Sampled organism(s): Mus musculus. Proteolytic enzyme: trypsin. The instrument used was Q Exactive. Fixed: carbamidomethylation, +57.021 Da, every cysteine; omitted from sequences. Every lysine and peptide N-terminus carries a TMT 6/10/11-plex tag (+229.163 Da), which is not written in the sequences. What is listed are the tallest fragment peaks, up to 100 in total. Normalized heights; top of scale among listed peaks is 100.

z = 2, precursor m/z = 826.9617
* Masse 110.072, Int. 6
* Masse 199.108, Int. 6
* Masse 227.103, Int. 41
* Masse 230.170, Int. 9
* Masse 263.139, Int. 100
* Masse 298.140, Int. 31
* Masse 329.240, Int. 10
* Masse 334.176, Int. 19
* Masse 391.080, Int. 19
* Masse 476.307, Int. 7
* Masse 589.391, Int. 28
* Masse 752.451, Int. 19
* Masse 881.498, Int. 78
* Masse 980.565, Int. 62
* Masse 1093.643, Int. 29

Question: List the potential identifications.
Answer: VFLYEVLPEAPF (0.99)

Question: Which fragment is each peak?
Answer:
199.11,internal-PE-CO
227.10,internal-PE
230.17,intact tag
263.14,y2
298.14,internal-PEA
329.24,b1
334.18,y3
476.31,b2
589.39,b3
752.45,b4
881.50,b5
980.57,b6
1093.64,b7